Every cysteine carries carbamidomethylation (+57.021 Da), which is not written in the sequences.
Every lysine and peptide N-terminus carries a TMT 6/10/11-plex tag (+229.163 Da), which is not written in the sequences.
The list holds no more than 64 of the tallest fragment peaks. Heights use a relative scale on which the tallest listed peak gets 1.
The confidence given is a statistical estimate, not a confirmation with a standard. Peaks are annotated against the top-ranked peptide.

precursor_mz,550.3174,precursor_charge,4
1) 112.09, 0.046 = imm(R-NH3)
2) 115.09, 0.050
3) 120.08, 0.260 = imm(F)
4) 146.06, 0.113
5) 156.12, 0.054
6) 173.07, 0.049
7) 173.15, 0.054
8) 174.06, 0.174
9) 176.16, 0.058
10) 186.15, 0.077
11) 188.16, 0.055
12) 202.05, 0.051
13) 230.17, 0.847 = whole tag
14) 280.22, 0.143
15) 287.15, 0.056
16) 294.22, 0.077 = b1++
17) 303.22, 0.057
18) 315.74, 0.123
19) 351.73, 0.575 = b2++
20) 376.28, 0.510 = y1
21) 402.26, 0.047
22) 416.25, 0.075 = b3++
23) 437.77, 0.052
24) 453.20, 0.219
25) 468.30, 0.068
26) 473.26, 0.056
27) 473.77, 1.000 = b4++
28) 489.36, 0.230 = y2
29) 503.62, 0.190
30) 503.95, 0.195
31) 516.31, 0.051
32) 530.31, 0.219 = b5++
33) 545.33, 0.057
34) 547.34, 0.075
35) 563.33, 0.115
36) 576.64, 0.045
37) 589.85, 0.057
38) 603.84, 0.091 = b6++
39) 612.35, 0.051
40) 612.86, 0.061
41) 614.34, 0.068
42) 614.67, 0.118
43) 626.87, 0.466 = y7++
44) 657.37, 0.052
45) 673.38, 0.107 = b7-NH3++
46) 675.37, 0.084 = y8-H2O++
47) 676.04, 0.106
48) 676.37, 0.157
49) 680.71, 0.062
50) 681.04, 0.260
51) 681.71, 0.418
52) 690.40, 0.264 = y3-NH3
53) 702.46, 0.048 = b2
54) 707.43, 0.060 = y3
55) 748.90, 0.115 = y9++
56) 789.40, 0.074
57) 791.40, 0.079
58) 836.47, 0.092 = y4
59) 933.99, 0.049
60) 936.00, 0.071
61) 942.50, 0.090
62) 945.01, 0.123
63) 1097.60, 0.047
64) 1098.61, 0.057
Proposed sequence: KDEDLFREW[+31.9898]LK - good, 90%
PTMs: dioxidation on W9 | Formula: C92[13C]12H163N20[15N]3O28 | Monoisotopic mass: 2197.2352 Da | Intensity explained: 55% | Bonds covered: 10 of 10 | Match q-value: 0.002 | Protein's organism: Mus musculus | Precursor neutral mass: 2197.240 Da

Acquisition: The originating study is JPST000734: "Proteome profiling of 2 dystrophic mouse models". Species: Mus musculus. Conditions of this sample: strain: C57BL/6 background; material: tibialis anterior muscle; health: mixed: healthy and Duchenne muscular dystrophy models; multiplexed genotypes: wild type, mdx, mdx52 (3 mice each); fraction: IEF fraction 69. The sample was digested using trypsin. Spectra were acquired by HCD fragmentation; the instrument was Q Exactive.